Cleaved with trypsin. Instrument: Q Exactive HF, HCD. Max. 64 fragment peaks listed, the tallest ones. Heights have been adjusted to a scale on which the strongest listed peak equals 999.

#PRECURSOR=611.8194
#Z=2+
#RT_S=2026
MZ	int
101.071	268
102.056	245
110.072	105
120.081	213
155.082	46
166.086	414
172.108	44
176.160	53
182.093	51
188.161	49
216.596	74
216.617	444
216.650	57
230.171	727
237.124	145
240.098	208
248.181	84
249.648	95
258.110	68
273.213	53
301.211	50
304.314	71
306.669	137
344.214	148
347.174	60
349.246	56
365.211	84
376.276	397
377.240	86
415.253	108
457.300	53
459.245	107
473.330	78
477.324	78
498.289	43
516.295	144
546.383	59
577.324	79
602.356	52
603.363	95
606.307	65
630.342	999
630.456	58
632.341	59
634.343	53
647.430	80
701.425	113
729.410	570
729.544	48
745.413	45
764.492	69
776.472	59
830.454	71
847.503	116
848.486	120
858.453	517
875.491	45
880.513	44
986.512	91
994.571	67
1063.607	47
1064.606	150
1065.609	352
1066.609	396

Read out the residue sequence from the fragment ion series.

Precursor: m/z 611.8194; charge: 2+; neutral mass: 1221.624 Da.

We read the b series from the N-terminus, starting from a proton (1.007):
b1 344.214: +343.207 = N with the terminal +229.16
b2 415.253: +71.039 = A
b3 516.295: +101.042 = T
b4 630.342: +114.047 = N
b5 729.410: +99.068 = V
b6 858.453: +129.043 = E
b7 986.512: +128.059 = Q
Step from the final b ion to the whole peptide (MH+ - H2O): 218.11 = a gap (could be A + F, in either order)

Partial sequence: (+229.16)-NATNVEQ[218.11 Da].

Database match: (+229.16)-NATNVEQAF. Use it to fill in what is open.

Gap 218.11 -> AF (218.106)
Whole peptide: calculated 1221.619 Da, measured 1221.624.

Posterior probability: 0.99
Annotated peaks: 101.071 (imm Q), 102.056 (imm E), 120.081 (imm F), 166.086 (y1), 230.171 (whole tag), 237.124 (y2), 344.214 (b1), 347.174 (y3-H2O), 415.253 (b2), 498.289 (b3-H2O), 516.295 (b3), 630.342 (b4), 729.410 (b5), 830.454 (a6), 858.453 (b6), 986.512 (b7)